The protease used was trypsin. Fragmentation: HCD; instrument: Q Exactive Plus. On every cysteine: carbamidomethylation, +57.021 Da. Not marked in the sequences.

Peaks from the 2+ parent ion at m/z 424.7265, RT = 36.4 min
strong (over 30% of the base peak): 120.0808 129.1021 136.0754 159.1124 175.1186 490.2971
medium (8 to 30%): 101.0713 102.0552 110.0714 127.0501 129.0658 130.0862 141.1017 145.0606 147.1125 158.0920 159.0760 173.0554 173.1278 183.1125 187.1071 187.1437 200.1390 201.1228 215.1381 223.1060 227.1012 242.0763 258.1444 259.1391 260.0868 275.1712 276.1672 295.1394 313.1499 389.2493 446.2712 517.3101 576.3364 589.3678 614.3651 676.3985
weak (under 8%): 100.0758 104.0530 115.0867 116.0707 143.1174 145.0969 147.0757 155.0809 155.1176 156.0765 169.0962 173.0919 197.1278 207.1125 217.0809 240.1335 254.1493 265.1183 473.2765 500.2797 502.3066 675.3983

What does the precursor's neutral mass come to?
Result 847.438 Da; calc: (m/z − 1.00728) × 2.

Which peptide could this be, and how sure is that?
1. GDSVTITR, 99%

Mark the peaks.
145.0606 -> a2 | 158.0920 -> y1-17 | 173.0554 -> b2 | 175.1186 -> y1 | 242.0763 -> b3-18 | 259.1391 -> y2-17 | 260.0868 -> b3 | 276.1672 -> y2 | 389.2493 -> y3 | 473.2765 -> y4-17 | 490.2971 -> y4 | 589.3678 -> y5 | 676.3985 -> y6

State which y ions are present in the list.
y1, y2, y3, y4, y5 and y6.

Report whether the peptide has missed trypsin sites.
None present.